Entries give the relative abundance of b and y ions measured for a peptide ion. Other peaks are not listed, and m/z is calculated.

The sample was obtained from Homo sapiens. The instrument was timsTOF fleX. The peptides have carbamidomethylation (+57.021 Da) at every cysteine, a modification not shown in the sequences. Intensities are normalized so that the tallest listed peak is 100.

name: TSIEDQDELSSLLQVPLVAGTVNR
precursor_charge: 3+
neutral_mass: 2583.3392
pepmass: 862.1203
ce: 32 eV
mz_values: [431.214, 463.775, 489.278, 513.309, 546.241, 546.299, 577.338, 617.337, 633.880, 674.299, 716.405, 733.938, 789.326, 829.489, 833.996, 918.369, 926.542, 1025.610, 1031.453, 1118.485, 1153.669, 1205.517, 1318.601, 1431.685, 1559.744, 1658.812]
intensity_values: [44, 47, 47, 53, 23, 28, 28, 43, 37, 31, 48, 36, 23, 16, 45, 10, 100, 12, 20, 33, 13, 10, 4, 18, 14, 14]
assignment: ["b4", "y9²⁺", "y4", "y10²⁺", "b5", "y5", "y11²⁺", "y6", "y12²⁺", "b6", "y7", "y14²⁺", "b7", "y8", "y16²⁺", "b8", "y9", "y10", "b9", "b10", "y11", "b11", "b12", "b13", "b14", "b15"]

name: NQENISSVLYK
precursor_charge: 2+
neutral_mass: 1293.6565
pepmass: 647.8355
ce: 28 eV
mz_values: [243.109, 310.176, 372.151, 423.260, 486.194, 599.278, 609.361, 686.310, 696.393, 773.342, 809.477, 872.411, 923.520, 985.495, 1052.562, 1148.558, 1180.621]
intensity_values: [93, 37, 49, 6, 42, 42, 46, 68, 56, 16, 84, 40, 100, 23, 35, 23, 33]
assignment: ["b2", "y2", "b3", "y3", "b4", "b5", "y5", "b6", "y6", "b7", "y7", "b8", "y8", "b9", "y9", "b10", "y10"]

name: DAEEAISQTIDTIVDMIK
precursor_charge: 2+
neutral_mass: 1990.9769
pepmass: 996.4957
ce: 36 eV
mz_values: [260.197, 316.114, 391.237, 445.157, 506.264, 516.194, 605.333, 629.278, 716.310, 718.417, 819.464, 844.368, 934.491, 945.416, 1047.575, 1058.500, 1148.623, 1173.527, 1274.575, 1276.682, 1363.714, 1476.798]
intensity_values: [16, 20, 15, 20, 33, 69, 35, 100, 31, 22, 24, 21, 14, 32, 18, 16, 15, 16, 3, 6, 18, 3]
assignment: ["y2", "b3", "y3", "b4", "y4", "b5", "y5", "b6", "b7", "y6", "y7", "b8", "y8", "b9", "y9", "b10", "y10", "b11", "b12", "y11", "y12", "y13"]

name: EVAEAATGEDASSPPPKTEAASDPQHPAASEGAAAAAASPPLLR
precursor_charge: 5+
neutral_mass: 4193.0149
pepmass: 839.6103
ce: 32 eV
mz_values: [429.198, 448.272, 483.790, 498.340, 500.235, 571.272, 595.393, 672.320, 682.425, 753.462, 810.939, 824.499, 895.536, 966.573, 973.411, 1131.480, 1315.565]
intensity_values: [49, 57, 50, 48, 5, 26, 100, 43, 88, 49, 46, 53, 47, 38, 36, 43, 30]
assignment: ["b4", "y9²⁺", "y10²⁺", "y4", "b5", "b6", "y5", "b7", "y6", "y7", "y18²⁺", "y8", "y9", "y10", "b10", "b12", "b14"]

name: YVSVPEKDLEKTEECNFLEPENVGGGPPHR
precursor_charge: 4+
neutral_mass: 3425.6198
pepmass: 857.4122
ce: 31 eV
mz_values: [339.178, 445.733, 449.239, 558.781, 563.305, 620.326, 623.302, 677.348, 776.416, 890.459, 1034.980, 1091.522, 1156.044, 1376.653]
intensity_values: [42, 13, 38, 100, 24, 5, 67, 35, 32, 32, 43, 27, 16, 31]
assignment: ["y7²⁺", "y9²⁺", "b4", "y11²⁺", "y5", "y6", "y12²⁺", "y7", "y8", "y9", "b17²⁺", "b18²⁺", "b19²⁺", "y24²⁺"]

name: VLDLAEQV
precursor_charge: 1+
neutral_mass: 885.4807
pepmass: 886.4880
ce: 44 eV
mz_values: [246.145, 328.187, 375.187, 441.271, 446.225, 512.308, 559.309, 641.350, 674.336, 769.409, 787.420]
intensity_values: [40, 99, 47, 52, 25, 83, 34, 100, 12, 94, 34]
assignment: ["y2", "b3", "y3", "b4", "y4", "b5", "y5", "b6", "y6", "b7", "y7"]

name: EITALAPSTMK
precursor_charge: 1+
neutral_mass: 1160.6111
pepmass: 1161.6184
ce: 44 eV
mz_values: [563.286, 599.340, 634.323, 696.393, 747.407, 818.444, 1015.513]
intensity_values: [100, 40, 54, 16, 42, 11, 34]
assignment: ["y5", "b6", "y6", "b7", "y7", "y8", "b10"]